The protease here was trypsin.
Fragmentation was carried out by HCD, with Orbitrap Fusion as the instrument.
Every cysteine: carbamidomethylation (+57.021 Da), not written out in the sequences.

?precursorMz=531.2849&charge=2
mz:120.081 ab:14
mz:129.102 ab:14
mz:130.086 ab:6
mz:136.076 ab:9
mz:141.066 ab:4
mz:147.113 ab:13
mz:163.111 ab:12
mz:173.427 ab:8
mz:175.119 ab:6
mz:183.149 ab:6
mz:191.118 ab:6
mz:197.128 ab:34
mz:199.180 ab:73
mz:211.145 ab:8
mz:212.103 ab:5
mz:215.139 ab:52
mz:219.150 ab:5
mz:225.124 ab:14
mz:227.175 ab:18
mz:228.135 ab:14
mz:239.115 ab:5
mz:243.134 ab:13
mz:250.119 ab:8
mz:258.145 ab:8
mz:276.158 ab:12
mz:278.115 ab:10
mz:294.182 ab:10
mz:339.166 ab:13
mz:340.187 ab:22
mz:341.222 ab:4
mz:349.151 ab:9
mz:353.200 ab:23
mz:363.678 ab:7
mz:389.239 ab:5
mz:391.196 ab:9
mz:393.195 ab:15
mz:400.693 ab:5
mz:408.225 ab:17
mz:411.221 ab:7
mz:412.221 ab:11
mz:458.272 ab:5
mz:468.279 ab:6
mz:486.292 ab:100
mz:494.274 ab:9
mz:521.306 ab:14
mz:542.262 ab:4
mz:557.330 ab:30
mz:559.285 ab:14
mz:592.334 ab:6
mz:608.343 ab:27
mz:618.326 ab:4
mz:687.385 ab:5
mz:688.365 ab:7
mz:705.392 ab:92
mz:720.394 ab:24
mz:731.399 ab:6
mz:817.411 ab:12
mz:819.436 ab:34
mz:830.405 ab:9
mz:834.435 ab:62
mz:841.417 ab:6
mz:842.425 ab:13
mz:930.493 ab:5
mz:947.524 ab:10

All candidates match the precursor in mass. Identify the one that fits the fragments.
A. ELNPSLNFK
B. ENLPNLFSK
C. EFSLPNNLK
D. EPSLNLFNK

Final answer: A, ELNPSLNFK. Matched ions (b and y): 9 for A, 4 for B, 1 for C and 3 for D.

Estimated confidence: 99%
Annotated peaks:
- y6, 705.392
- a2, 215.139
- y7, 819.436
- y5, 608.343
- y6++, 353.200
- y3, 408.225
- y1-H2O, 129.102
- y4, 521.306
- b2-H2O, 225.124
- int PSLNF, 559.285
- imm. F, 120.081
- b3-H2O, 339.166
- b2, 243.134
- y1, 147.113
- int LNPS, 412.221
- y2, 294.182
- y3-NH3, 391.196
- y6-NH3, 688.365
- y1-NH3, 130.086
- y6-H2O, 687.385
Probably co-isolated: LLNYAPLEK (2+), giving b2 227.175, y2 276.158, y3 389.239, y4 486.292, y5 557.330, y6 720.394, y7 834.435, y8 947.524